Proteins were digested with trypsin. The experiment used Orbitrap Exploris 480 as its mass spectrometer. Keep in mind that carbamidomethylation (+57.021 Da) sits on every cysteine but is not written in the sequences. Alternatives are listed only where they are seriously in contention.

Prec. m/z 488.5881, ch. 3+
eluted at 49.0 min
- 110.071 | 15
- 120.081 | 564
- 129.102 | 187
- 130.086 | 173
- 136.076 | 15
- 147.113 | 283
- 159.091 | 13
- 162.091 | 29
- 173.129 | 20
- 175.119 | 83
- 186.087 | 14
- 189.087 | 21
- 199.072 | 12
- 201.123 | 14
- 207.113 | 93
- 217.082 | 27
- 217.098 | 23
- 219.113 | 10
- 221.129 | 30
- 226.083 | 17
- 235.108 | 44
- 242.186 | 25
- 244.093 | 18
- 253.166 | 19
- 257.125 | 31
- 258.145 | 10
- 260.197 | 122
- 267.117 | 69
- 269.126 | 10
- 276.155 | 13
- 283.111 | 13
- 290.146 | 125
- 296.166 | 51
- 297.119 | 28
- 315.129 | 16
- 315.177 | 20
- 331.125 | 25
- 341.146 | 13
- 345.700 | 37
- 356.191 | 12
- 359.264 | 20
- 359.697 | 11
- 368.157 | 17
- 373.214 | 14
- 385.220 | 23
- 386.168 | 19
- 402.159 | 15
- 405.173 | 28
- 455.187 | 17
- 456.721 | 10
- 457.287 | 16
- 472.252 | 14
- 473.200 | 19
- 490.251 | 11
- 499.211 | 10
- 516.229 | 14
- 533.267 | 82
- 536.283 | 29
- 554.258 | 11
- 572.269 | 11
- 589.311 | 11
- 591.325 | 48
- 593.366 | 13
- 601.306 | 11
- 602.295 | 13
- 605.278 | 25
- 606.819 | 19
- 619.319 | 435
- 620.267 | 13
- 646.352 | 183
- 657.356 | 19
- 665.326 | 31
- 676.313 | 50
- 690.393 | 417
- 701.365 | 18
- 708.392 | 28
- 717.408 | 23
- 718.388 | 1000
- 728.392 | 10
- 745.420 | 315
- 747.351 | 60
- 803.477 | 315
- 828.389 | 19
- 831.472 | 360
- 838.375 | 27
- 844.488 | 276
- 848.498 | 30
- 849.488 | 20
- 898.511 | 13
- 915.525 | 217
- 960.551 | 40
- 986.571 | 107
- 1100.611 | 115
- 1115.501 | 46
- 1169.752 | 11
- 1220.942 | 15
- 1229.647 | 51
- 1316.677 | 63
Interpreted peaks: 120.081 -> F immonium | 745.420 -> y6 | 844.488 -> y7 | 915.525 -> y8 | 646.352 -> y5 | 290.146 -> y2 | 1100.611 -> y10 | 986.571 -> y9 | 207.113 -> a2 | 175.119 -> y1 | 533.267 -> y4 | 1316.677 -> y12 | 1229.647 -> y11 | 235.108 -> b2 | 257.125 -> int NAA | 405.173 -> y3 | 297.119 -> int ENA-H2O | 331.125 -> int SEN | 217.098 -> b2-H2O | 386.168 -> int ENAA | 606.819 -> y11-NH3++ | 315.129 -> int ENA | 402.159 -> int SENA | 373.214 -> y6++ | 620.267 -> b6 | 356.191 -> int NAAV | 728.392 -> y6-NH3
Candidate: FSENAAVVIKDDR
P(correct): 99%
Intensity explained: 36% | Cleavages seen: 12 of 12 | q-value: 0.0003 | Order taken from the database: none